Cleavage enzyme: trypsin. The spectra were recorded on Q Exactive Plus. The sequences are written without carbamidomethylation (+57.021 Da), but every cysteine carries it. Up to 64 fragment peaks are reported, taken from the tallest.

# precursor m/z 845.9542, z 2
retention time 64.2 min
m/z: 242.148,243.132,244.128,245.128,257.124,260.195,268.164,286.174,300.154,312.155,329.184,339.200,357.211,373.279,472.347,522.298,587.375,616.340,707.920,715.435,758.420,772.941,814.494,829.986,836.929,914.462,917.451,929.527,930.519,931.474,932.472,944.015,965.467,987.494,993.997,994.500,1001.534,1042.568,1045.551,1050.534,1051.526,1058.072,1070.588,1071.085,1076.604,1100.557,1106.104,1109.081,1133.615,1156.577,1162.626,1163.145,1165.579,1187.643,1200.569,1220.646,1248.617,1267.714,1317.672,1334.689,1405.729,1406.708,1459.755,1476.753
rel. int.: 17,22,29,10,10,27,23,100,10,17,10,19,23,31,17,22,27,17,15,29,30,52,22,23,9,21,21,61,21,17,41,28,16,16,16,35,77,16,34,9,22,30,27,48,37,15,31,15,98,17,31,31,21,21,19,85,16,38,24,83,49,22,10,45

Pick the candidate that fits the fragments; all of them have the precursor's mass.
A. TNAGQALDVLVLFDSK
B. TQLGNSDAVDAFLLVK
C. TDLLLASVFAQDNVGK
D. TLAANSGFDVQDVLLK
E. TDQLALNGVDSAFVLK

Which one? D, TLAANSGFDVQDVLLK.

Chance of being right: 99%
Peaks accounted for: [(257.124, "AAN internal"), (260.195, "y2"), (268.164, "b3-H2O"), (286.174, "b3"), (339.200, "b4-H2O"), (357.211, "b4"), (373.279, "y3"), (472.347, "y4"), (587.375, "y5"), (715.435, "y6"), (814.494, "y7"), (929.527, "y8"), (1076.604, "y9"), (1133.615, "y10"), (1220.646, "y11"), (1317.672, "y12-NH3"), (1334.689, "y12"), (1405.729, "y13"), (1476.753, "y14")]